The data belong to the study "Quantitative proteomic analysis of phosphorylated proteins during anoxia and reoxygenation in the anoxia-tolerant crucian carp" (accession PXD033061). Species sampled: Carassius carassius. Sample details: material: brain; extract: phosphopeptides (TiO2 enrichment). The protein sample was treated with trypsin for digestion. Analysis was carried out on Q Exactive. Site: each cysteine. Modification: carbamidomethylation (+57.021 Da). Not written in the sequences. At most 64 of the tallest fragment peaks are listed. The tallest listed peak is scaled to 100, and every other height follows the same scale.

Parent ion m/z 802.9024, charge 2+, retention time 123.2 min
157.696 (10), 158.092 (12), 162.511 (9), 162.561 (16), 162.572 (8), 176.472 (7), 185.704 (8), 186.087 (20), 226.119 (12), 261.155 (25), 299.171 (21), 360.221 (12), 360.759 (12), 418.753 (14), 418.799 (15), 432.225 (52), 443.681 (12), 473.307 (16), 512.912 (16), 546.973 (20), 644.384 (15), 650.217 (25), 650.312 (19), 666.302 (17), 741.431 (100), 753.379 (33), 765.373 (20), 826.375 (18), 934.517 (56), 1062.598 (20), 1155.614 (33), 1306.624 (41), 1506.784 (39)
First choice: NALDEQWQFLVNK [fairly confident]
Modifications: none
Elemental formula: C73H109N19O22
Precursor mass error: -5.7 ppm
Backbone bonds with an ion: 6 of 12
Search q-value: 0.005
Cleavage: one end was not made by the enzyme
Residues the ladder does not order: N1-A2, D4-Q6, W7-F9, N12-K13
Peak identities: 158.092 a2, 186.087 b2, 261.155 y2, 299.171 b3, 360.221 y3, 473.307 y4, 934.517 y7